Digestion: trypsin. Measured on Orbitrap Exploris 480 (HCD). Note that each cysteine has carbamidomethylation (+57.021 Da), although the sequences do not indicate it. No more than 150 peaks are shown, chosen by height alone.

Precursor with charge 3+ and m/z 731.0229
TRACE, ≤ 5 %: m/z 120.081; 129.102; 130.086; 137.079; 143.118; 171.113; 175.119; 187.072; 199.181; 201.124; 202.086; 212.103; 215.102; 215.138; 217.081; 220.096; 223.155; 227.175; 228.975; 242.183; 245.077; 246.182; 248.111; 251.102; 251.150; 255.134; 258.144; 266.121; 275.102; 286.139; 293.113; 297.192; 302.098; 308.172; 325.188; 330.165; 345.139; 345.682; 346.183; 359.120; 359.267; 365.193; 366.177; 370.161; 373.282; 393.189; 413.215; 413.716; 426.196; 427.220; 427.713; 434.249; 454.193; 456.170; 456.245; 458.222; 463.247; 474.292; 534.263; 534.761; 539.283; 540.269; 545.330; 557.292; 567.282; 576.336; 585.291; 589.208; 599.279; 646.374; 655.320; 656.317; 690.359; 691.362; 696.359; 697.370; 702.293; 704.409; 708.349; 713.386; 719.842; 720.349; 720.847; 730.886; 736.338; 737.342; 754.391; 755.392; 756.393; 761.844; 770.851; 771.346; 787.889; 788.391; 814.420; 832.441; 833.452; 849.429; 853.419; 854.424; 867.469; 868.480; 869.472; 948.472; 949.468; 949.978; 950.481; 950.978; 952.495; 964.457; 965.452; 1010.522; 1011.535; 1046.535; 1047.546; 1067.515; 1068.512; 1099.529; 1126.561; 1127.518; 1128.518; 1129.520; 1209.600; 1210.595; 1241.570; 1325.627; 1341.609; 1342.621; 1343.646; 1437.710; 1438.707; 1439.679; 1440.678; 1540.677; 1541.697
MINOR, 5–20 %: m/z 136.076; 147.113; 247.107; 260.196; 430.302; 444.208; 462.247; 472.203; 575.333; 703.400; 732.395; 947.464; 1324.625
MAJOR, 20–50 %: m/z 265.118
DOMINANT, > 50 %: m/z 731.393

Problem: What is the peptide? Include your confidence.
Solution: EYPNIHIN(deam)YVDEGATDIVK, probability 0.99

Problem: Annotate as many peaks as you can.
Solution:
* 147.113 = y1
* 246.182 = y2
* 359.267 = y3
* 474.292 = y4
* 646.374 = y6
* 703.400 = y7
* 832.441 = y8
* 947.464 = y9
* 1046.535 = y10
* 1209.600 = y11
* 1324.625 = y12
* 1437.710 = y13
* 787.889 = y14^2
* 949.978 = y17^2
* 293.113 = b2
* 129.102 = y1-H2O
* 130.086 = y1-NH3
* 275.102 = b2-H2O
* 599.279 = b5-H2O
* 736.338 = b6-H2O
* 849.429 = b7-H2O
* 964.457 = b8-H2O
* 1127.518 = b9-H2O
* 1341.609 = b11-H2O
* 265.118 = a2
* 187.072 = internal EG
* 212.103 = internal PN
* 215.102 = internal VD
* 217.081 = internal TD
* 223.155 = internal IH-CO
* 245.077 = internal DE
* 251.150 = internal IH
* 302.098 = internal DEG
* 325.188 = internal PNI
* 330.165 = internal TDI
* 345.139 = internal GATD
* 365.193 = internal NIH
* 366.177 = internal HIN(deam)
* 462.247 = internal PNIH
* 575.333 = internal PNIHI
* 690.359 = internal PNIHIN(deam)
* 136.076 = Y immonium
* 137.079 = Y immonium 13C
* 266.121 = a2 13C
* 463.247 = internal PNIH 13C
* 576.336 = internal PNIHI 13C
* 691.362 = internal PNIHIN(deam) 13C
* 704.409 = y7 13C
* 737.342 = b6-H2O 13C
* 788.391 = y14^2 13C
* 948.472 = y9 13C
* 949.468 = y9 13C2
* 950.481 = y17^2 13C
* 950.978 = y17^2 13C2
* 965.452 = b8-H2O 13C
* 1047.546 = y10 13C
* 1128.518 = b9-H2O 13C
* 1129.520 = b9-H2O 13C2
* 1210.595 = y11 13C
* 1325.627 = y12 13C
* 1342.621 = b11-H2O 13C
* 1438.707 = y13 13C

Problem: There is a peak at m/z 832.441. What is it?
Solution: Ion: y8. m/z: 832.441. Corresponds to the last 8 residues (EGATDIVK), charge 1+.

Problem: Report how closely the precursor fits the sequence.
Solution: Theoretical m/z 731.0233; mass error -0.6 ppm.